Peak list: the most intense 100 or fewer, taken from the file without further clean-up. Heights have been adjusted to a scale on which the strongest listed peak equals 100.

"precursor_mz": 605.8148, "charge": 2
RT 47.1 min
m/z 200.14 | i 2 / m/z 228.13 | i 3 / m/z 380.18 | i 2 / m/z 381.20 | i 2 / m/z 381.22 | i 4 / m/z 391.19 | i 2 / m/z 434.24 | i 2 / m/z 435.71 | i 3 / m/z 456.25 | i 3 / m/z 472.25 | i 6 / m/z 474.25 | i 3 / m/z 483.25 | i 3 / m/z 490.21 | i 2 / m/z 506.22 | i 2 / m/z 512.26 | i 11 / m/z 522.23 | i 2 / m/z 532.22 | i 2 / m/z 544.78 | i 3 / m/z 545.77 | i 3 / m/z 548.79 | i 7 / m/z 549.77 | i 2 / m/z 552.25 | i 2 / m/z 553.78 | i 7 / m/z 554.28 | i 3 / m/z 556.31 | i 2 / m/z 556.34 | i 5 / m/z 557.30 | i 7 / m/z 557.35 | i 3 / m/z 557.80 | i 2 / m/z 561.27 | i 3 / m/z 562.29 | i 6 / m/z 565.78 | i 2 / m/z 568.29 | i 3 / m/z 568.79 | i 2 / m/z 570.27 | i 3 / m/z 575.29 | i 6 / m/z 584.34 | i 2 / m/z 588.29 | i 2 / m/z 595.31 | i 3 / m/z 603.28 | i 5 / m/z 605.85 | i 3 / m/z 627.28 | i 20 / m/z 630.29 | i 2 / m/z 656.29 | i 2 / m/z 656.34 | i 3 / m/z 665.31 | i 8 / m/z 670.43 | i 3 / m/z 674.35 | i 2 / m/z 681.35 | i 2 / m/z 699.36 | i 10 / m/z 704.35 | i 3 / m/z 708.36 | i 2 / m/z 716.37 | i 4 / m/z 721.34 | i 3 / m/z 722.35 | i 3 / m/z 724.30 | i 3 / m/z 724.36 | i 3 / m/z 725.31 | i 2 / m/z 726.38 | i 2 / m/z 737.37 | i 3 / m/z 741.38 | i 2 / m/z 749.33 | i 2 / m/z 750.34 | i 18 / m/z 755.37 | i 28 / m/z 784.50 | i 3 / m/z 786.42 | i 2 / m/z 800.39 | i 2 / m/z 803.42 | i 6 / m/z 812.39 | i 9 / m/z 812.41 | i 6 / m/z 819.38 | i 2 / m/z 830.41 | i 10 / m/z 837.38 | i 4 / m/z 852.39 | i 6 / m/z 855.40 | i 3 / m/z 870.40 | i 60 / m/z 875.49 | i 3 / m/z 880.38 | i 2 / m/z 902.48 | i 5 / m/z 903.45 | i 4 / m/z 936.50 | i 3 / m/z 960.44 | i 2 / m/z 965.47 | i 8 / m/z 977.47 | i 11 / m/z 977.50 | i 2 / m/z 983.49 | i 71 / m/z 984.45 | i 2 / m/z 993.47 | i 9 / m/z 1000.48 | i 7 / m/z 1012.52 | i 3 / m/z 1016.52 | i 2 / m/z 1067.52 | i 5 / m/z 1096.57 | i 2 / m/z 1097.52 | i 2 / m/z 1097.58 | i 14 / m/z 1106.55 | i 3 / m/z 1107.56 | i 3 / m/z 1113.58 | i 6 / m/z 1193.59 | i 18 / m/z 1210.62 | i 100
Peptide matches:
1. NLLDKDMFSK | 0.99
Formula: C53H87N13O17S; Monoisotopic mass: 1209.6064 Da; Share of listed intensity explained: 57%; Bond coverage: 8 of 9; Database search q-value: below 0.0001; Protein: Copine-5 (CPNE5, Q9HCH3); Protein positions: 33-42; Species: Homo sapiens; Residues whose order the peaks leave open: S9-K10
Peak annotations: 200.14 a2 | 228.13 b2 | 381.22 y3 | 435.71 y7 2+ | 456.25 b4 | 483.25 y8-H2O 2+ | 512.26 y4 | 548.79 y9 2+ | 584.34 b5 | 627.28 y5 | 681.35 b6-H2O | 699.36 b6 | 737.37 y6-H2O | 755.37 y6 | 812.39 b7-H2O | 830.41 b7 | 852.39 y7-H2O | 870.40 y7 | 960.44 b8-NH3 | 965.47 y8-H2O | 977.47 b8 | 983.49 y8 | 1096.57 y9 | 1210.62 precursor

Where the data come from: Taxon: Homo sapiens. Recorded for this sample: material: cerebral cortex; clinical group: chronic traumatic encephalopathy; extract: sarkosyl-insoluble fraction. Protein digestion was performed with trypsin. The instrument was timsTOF Pro.